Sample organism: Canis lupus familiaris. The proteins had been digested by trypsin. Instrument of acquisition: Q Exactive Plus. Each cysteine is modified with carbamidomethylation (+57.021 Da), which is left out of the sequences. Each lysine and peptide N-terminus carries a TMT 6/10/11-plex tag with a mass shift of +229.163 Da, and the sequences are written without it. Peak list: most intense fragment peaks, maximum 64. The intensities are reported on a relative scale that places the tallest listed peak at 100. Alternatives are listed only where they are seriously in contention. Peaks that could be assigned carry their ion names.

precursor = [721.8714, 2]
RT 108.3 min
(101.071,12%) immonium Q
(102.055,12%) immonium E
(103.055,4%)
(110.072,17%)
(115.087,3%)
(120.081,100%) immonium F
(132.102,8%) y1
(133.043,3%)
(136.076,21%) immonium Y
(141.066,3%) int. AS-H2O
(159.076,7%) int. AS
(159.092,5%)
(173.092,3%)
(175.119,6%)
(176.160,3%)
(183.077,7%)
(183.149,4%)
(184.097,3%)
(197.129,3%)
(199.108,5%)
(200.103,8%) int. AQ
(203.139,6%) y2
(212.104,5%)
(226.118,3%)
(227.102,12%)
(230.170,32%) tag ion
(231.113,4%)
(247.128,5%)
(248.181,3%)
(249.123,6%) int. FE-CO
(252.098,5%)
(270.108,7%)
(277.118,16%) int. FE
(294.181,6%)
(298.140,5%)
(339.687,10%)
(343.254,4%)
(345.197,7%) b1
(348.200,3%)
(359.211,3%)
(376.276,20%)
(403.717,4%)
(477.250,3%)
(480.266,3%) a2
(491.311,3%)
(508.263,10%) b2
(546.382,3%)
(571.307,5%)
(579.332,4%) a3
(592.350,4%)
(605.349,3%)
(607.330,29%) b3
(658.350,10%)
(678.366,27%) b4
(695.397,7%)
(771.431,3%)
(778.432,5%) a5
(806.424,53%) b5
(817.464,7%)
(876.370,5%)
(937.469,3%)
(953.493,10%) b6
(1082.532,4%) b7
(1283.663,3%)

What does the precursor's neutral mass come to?
1441.728 Da. Working: subtract the proton mass 1.00728 from the m/z, then multiply by 2.

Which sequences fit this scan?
{"DYVAQFEASAL": "high, 99%"}

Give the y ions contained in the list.
y1 and y2.

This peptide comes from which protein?
Apolipoprotein A-I (APOA1, P02648), residues 51 to 61; the same sequence is also encoded elsewhere (other genes: 1).